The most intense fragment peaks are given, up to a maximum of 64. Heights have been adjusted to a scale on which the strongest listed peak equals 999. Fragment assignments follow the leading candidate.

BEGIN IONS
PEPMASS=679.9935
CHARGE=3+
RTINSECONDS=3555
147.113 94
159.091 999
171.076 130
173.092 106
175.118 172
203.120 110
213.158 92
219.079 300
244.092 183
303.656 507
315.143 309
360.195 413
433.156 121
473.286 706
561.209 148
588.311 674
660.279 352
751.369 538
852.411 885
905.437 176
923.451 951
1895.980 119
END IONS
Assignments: 175.118 (y_1 +R), 360.195 (y_4 +GGA), 473.286 (y_5 +L), 588.311 (y_6 +D), 751.369 (y_7 +Y), 852.411 (y_8 +T), 923.451 (y_9 +A), 433.156 (b_3 +DMW), 561.209 (b_4 +Q), 660.279 (b_5 +V), 905.437 (y_9-H2O), 219.079 (a_2), 173.092 (int. AT), 213.158 (int. VI), 244.092 (int. DQ), 315.143 (int. WQ), 159.091 (W immonium)
Possible peptides: {"DMWQVIDQVATYDLGGAR": "secure"}
Modifications: none | Formula: C89H136N24O29S | Mass error: -1.9 ppm | Explained intensity: 88% | Bonds covered: 10 of 17

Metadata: Sample from Burkholderia sp. H5.7(2011). The sample: strain: SRS-46; genome: SAMN08567954; material: cells; treatment: uranyl nitrate; dose: 1000 µM uranium; time: 1 day; medium: 4 M medium with 0.04% yeast extract. The enzyme used for digestion was trypsin. The data come from Q Exactive.